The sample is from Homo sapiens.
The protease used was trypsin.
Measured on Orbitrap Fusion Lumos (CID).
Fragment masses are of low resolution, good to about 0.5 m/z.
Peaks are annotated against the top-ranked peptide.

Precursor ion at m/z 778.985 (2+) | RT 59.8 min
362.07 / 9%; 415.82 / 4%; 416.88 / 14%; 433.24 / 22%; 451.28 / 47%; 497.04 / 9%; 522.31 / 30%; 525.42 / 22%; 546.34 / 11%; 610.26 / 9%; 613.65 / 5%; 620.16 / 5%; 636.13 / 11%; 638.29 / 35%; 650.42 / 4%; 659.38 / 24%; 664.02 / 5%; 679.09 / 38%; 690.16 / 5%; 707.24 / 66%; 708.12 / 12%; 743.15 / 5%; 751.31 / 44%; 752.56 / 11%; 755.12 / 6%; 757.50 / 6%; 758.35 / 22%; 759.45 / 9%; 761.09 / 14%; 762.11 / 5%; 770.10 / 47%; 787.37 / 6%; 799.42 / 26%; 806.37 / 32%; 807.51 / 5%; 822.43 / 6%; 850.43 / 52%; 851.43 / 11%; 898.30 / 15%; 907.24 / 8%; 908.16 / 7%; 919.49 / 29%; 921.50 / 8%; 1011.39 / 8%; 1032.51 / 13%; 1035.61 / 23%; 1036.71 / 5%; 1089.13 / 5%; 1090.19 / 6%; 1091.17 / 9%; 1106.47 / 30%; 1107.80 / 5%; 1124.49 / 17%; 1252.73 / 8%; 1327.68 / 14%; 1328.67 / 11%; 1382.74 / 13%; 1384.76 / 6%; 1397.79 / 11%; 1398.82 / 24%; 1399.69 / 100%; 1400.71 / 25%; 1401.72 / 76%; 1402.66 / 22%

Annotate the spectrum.
* 362.07 = b1
* 433.24 = y1-18
* 451.28 = y1
* 497.04 = a2
* 522.31 = y2
* 525.42 = b2
* 610.26 = a3
* 620.16 = b3-18
* 638.29 = b3
* 650.42 = y3
* 707.24 = y4
* 708.12 = y4 13C
* 751.31 = b4
* 770.10 = precursor-18^2
* 806.37 = y5
* 807.51 = y5 13C
* 822.43 = a5
* 850.43 = b5
* 851.43 = b5 13C
* 907.24 = b6
* 919.49 = y6
* 1032.51 = y7
* 1035.61 = b7
* 1036.71 = b7 13C
* 1106.47 = b8

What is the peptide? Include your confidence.
(tmtpro)-GYILVGQAK(tmtpro) - almost certain

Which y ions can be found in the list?
y1, y2, y3, y4, y5, y6 and y7.

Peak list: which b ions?
b1, b2, b3, b4, b5, b6, b7 and b8.

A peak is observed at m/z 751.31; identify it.
At m/z 751.31: b4, corresponding to the first 4 residues (GYIL), charge 1+.